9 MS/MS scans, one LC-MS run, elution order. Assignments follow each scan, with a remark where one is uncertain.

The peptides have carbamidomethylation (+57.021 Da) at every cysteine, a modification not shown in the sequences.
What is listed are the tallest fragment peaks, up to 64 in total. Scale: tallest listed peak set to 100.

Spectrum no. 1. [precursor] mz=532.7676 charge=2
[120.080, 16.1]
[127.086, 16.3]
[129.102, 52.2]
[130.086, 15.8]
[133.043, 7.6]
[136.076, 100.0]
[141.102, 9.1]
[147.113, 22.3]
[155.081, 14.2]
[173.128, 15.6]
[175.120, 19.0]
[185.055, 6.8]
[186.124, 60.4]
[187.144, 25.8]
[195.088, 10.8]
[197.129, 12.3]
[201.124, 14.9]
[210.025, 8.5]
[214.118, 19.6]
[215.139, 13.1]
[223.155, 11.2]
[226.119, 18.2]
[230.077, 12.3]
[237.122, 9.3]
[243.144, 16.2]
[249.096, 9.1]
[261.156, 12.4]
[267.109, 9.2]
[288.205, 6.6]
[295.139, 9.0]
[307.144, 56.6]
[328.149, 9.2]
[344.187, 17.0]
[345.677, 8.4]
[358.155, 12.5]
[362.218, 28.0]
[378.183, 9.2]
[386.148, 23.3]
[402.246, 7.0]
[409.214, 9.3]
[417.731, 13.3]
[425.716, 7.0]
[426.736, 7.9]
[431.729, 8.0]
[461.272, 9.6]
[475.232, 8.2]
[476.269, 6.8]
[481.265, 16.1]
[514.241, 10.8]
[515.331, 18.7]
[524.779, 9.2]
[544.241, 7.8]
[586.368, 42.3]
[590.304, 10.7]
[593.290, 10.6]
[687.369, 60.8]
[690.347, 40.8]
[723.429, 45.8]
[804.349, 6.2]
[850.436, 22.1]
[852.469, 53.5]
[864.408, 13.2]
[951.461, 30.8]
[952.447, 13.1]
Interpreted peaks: 129.102 = y1-H2O, 690.347 = y6, 147.113 = y1, 120.080 = Imm-F, 130.086 = y1-NH3, 173.128 = a2, 201.124 = b2, 864.408 = y8, 593.290 = y5, 345.677 = y6++
Proposed peptide: ISSSPPSFDK
Confidence in the match: 90%
Likely also present: NVEHALNLR (2+), giving 175.120 = y1, 214.118 = b2, 288.205 = y2, 402.246 = y3, 515.331 = y4, 586.368 = y5, 723.429 = y6, 852.469 = y7

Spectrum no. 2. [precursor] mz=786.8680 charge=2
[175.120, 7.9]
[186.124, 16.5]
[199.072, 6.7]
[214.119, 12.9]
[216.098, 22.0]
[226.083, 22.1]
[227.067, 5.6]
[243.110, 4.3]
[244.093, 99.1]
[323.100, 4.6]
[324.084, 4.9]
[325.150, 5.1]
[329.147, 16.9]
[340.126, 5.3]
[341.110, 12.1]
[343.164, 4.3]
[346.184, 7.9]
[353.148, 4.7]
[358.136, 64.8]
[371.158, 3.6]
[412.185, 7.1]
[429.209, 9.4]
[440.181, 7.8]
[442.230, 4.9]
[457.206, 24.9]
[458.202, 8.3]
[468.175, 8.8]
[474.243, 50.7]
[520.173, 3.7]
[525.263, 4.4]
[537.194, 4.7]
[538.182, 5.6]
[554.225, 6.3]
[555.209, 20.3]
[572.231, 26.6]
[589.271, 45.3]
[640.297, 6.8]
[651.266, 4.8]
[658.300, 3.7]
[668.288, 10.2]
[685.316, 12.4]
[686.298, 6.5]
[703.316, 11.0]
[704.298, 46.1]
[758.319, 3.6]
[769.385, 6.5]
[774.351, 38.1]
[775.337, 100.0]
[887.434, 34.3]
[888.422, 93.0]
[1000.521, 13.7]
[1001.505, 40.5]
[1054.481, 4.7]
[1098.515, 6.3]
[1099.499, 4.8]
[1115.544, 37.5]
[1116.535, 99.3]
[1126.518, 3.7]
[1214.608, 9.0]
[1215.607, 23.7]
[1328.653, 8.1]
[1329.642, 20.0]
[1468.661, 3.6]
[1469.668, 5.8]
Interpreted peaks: no ion series assigned
Proposed peptide: unassigned

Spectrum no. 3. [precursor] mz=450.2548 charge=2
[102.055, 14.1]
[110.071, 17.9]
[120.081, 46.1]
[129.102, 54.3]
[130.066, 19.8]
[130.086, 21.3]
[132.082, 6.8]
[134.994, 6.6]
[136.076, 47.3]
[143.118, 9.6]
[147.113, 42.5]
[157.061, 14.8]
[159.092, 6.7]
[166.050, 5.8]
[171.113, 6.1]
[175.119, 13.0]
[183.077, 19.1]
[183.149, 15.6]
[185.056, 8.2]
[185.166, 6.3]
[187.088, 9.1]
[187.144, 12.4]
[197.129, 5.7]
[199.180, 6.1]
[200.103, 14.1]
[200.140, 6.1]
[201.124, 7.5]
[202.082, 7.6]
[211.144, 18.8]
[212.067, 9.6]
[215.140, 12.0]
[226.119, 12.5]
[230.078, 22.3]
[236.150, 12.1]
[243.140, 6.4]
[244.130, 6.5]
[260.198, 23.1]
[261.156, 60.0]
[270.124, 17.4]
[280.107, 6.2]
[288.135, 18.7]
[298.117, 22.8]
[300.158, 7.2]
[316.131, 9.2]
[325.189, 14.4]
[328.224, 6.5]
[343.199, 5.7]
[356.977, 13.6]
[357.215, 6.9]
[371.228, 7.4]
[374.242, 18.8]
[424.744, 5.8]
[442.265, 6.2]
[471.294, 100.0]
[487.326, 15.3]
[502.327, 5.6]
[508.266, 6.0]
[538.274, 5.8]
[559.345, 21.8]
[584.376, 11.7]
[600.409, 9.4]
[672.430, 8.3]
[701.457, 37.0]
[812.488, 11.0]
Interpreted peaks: 471.294 = y4, 261.156 = y2, 129.102 = y1-H2O, 147.113 = y1, 298.117 = b2-H2O, 130.086 = y1-NH3, 374.242 = y3, 288.135 = a2, 325.189 = internal-PIN, 102.055 = a1, 236.150 = y4++, 584.376 = y5, 316.131 = b2, 357.215 = y3-NH3, 159.092 = Imm-W, 244.130 = y2-NH3
Proposed peptide: EWIPINK
Confidence in the match: 90%

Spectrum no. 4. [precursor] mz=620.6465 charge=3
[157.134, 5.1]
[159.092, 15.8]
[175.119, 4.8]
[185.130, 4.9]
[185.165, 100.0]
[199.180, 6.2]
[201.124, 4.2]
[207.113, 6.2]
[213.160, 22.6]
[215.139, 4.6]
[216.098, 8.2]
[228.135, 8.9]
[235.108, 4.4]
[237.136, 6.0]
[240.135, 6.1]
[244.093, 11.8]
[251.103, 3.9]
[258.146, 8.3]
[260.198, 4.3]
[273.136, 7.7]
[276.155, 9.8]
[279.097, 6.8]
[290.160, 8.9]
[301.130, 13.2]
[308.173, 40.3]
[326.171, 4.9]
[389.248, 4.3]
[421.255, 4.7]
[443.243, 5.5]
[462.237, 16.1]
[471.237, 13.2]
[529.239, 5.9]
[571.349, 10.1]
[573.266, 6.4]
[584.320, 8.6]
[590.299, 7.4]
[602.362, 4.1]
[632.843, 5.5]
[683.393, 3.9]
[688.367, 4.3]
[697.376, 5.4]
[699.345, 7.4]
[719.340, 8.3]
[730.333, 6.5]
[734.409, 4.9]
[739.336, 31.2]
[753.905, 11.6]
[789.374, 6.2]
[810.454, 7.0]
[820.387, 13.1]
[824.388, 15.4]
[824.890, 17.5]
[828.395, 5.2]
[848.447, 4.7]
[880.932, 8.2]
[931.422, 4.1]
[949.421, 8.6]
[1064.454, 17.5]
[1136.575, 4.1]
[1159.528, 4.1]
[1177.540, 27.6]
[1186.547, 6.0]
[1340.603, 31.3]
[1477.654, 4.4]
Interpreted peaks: 185.165 = a2, 739.336 = y13++, 213.160 = b2, 824.890 = y15++ isotope, 462.237 = y4-NH3, 824.388 = y15++, 880.932 = y16++, 730.333 = y13-H2O++, 240.135 = y4++, 1477.654 = y13, 201.124 = y2-NH3
Proposed peptide: VLGITDM(ox)FDSSKANFAK
Confidence in the match: 30%

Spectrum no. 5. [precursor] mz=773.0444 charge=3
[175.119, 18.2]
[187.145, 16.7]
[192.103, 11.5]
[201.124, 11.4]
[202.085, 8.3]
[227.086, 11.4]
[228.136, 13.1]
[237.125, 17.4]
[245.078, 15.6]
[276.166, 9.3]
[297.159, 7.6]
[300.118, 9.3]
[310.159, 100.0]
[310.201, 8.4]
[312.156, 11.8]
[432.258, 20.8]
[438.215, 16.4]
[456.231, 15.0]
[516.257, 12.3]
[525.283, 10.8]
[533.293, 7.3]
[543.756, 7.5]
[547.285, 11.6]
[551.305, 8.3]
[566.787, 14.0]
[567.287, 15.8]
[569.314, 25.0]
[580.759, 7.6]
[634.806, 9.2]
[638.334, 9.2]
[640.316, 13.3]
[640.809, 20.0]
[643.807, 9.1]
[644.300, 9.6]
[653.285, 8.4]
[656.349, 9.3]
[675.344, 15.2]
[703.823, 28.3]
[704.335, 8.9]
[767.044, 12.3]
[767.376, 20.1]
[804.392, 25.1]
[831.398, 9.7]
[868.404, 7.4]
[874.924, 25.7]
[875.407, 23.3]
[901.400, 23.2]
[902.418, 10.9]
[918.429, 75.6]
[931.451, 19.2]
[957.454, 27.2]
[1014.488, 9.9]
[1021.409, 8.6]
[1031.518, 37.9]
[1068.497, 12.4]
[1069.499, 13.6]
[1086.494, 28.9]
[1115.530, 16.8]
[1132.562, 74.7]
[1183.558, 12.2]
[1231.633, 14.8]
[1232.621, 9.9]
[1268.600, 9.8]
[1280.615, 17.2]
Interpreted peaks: no ion series assigned
Proposed peptide: unassigned

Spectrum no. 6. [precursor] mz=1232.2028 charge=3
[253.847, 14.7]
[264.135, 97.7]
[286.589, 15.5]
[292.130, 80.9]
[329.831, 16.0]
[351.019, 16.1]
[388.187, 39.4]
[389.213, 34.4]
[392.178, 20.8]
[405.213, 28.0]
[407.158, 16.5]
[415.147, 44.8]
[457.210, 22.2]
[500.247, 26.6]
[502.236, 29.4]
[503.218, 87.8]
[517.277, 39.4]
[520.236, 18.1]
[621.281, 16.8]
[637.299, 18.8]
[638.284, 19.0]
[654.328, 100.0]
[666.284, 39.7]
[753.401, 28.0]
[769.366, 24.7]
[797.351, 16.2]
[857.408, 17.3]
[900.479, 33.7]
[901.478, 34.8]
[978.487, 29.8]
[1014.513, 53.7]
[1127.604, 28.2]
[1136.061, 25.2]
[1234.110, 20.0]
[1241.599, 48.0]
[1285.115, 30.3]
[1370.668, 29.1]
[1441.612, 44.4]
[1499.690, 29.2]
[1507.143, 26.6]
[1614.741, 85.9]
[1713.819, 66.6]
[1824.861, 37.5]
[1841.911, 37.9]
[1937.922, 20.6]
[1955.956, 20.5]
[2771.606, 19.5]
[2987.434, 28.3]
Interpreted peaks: no ion series assigned
Proposed peptide: not identified

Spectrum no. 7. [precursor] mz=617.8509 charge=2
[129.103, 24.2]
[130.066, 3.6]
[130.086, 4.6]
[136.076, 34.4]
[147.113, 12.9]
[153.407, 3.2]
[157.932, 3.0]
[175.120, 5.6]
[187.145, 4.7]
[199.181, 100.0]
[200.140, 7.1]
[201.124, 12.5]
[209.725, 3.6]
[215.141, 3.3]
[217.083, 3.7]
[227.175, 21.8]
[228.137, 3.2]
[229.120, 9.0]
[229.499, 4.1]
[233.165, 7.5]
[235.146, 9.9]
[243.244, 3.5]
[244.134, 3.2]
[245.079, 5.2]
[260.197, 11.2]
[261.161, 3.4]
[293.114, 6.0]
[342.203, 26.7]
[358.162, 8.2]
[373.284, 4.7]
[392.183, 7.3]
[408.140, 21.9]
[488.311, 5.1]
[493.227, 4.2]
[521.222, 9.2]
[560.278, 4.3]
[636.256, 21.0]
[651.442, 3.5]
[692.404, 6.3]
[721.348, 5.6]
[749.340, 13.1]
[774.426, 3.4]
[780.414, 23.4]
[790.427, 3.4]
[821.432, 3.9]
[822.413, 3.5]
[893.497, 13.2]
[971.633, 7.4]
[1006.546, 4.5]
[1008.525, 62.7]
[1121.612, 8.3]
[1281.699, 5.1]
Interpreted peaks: 199.181 = a2, 1008.525 = y8, 136.076 = Imm-Y, 342.203 = b3, 129.103 = y1-H2O, 780.414 = y6, 408.140 = internal-YED, 227.175 = b2, 893.497 = y7, 147.113 = y1, 201.124 = internal-ID-CO, 260.197 = y2, 521.222 = internal-DIYE, 229.120 = internal-ID, 1121.612 = y9, 358.162 = internal-EDI, 392.183 = internal-DIY, 293.114 = internal-YE, 245.079 = internal-ED, 488.311 = y4, 373.284 = y3, 130.086 = y1-NH3, 217.083 = internal-ED-CO
Proposed peptide: LIDIYEDILK
Confidence in the match: 99%

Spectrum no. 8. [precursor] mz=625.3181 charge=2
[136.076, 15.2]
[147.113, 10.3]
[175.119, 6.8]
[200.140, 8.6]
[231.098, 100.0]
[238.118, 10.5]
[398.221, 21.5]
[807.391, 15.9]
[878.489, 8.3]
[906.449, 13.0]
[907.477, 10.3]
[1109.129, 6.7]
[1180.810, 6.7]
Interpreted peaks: 231.098 = y2, 398.221 = b3, 807.391 = b6, 906.449 = b7
Proposed peptide: IFHFFDVLPD
Confidence in the match: 90%

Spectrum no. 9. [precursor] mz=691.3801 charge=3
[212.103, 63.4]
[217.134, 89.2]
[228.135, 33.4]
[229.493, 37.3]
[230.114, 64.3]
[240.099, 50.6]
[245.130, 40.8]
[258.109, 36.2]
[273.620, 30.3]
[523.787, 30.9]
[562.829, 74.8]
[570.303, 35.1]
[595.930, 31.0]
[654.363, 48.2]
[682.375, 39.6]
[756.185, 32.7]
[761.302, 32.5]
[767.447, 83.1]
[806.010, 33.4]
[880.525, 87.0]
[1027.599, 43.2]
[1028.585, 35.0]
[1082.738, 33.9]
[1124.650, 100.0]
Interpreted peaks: no ion series assigned
Proposed peptide: unknown

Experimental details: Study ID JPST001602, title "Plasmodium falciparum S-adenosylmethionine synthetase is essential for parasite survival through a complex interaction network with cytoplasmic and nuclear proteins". Experimental condition: organism: Plasmodium falciparum; strain: NF54; extract: streptavidin pull-down of biotinylated proteins; method: nanoLC-MS/MS Orbitrap Exploris 480 DDA positive mode. Protein digestion was performed with trypsin. Dissociation method: HCD.